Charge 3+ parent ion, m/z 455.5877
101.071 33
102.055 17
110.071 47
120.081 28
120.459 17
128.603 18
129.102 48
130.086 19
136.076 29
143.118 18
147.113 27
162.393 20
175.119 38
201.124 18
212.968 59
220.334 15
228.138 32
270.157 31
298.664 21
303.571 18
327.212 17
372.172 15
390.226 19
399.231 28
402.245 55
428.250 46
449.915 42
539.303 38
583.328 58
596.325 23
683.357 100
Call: RGLQQVSGHGGLR (confident)
Molecular formula: C56H97N23O17
Calculated monoisotopic mass: 1363.7433 Da
Protein match: NADH dehydrogenase [ubiquinone] 1 alpha subcomplex subunit 12 (NDUFA12, O97725)
Precursor neutral mass: 1363.741 Da
Fragment annotation: 101.071 immonium Q; 110.071 immonium H; 175.119 y1; 228.138 b4^2; 270.157 y5^2; 298.664 y6^2; 327.212 b3; 402.245 y4; 449.915 p-NH3^3; 539.303 y5; 583.328 b5; 596.325 y6; 683.357 y7

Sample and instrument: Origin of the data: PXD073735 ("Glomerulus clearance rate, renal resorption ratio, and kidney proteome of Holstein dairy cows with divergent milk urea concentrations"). Taxon: Bos taurus. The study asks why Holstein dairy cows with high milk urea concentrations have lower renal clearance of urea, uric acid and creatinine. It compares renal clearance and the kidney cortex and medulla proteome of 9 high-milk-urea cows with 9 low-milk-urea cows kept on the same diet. Recorded for this sample: strain: German Holstein; material: kidney cortex and medulla; medium: total mixed ration, 15% crude protein. The peptides come from proteins digested with trypsin. Measured on Q Exactive HF.